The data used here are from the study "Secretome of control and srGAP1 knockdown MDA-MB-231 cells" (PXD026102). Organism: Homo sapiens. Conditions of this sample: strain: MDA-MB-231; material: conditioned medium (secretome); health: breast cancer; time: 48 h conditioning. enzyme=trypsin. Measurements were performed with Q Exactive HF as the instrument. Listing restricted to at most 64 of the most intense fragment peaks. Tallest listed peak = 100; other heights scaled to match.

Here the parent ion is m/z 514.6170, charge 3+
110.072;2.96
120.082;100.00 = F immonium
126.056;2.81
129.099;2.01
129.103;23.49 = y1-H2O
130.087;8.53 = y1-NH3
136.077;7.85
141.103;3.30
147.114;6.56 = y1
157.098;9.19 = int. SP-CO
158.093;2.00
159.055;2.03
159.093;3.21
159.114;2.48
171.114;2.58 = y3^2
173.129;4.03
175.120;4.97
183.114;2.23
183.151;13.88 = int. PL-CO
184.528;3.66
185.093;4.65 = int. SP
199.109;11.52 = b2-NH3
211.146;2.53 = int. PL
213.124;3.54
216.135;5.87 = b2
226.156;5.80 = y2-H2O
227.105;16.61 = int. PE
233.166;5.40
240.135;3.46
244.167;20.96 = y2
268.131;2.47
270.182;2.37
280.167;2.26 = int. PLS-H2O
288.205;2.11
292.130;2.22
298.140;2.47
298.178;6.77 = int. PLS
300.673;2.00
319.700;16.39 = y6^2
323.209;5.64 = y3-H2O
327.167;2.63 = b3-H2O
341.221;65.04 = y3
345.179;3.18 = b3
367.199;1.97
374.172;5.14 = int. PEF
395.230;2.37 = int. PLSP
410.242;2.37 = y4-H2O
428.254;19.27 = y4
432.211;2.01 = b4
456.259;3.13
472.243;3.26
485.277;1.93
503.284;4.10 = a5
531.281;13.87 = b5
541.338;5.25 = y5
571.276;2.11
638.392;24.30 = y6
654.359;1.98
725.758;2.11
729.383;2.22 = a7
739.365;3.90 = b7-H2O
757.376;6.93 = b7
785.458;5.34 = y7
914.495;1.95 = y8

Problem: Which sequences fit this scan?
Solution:
1. SKESVPEFPLSPPK - 99%

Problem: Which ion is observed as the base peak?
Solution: At m/z 120.082 the ion is F immonium, which denotes the immonium ion of phenylalanine.

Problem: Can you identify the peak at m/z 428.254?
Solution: The m/z 428.254 peak is y4, meaning the last 4 residues (SPPK), charge 1+.

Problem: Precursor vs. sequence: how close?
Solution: Since the calculated m/z is 514.6118, the error works out to +10.0 ppm.